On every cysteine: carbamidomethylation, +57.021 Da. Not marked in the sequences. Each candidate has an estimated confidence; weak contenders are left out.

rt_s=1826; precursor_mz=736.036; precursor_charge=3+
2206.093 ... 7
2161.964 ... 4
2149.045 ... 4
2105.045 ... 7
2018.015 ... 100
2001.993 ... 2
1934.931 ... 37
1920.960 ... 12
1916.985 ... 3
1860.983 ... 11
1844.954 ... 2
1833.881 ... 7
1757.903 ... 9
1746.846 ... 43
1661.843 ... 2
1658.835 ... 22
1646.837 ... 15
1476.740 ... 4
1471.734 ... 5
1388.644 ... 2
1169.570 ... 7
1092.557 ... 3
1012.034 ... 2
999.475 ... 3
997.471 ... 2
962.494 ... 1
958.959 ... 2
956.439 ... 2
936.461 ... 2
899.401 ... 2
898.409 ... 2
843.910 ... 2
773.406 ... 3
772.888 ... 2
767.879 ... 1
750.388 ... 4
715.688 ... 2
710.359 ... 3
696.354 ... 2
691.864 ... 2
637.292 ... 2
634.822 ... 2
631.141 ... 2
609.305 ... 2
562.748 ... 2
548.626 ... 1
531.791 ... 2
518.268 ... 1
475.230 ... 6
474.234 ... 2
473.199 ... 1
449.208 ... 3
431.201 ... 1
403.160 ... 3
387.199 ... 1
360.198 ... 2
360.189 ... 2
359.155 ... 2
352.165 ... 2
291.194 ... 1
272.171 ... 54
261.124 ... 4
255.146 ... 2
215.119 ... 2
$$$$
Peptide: TSPYVNYLVGRPDNKDDPR
Estimated probability: 0.99
PTMs: none | Chemical formula: C96H148N28O32 | Calculated monoisotopic mass: 2205.0814 Da | Bonds covered: 11 of 18 | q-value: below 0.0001 | Protein: Lipoprotein (CCNA_02747, A0A0H3CD03) | Position in protein: 223-241 | Organism: Caulobacter vibrioides | Measured neutral mass: 2205.086 Da | Stretches of unproven order: Y7-L8, G10-R11, P12-D16, P18-R19
Ion assignments: 272.171 (y2) | 387.199 (y3) | 956.439 (y8) | 1169.570 (y10) | 634.822 (y11++) | 772.888 (y13++) | 1658.835 (y14) | 1757.903 (y15) | 1920.960 (y16) | 2018.015 (y17) | 2105.045 (y18) | 449.208 (b4) | 1934.931 (b17) | 255.146 (y2-NH3) | 431.201 (b4-H2O) | 958.959 (b17-H2O++) | 2206.093 (parent) | 261.124 (PY internal) | 359.155 (KDD internal) | 473.199 (DNKD internal) | 474.234 (PYVN internal) | 750.388 (PYVNYL internal)

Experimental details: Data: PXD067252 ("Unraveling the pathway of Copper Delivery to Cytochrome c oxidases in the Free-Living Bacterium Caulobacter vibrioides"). Derived from Caulobacter vibrioides NA1000. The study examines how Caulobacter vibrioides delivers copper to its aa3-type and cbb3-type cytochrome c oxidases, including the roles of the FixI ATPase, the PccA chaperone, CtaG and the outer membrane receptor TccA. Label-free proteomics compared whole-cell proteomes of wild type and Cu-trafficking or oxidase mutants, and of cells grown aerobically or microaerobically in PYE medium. Experimental condition: strain: NA1000; material: whole cells. Peptides were generated by digestion with trypsin. Acquisition was done on timsTOF Pro.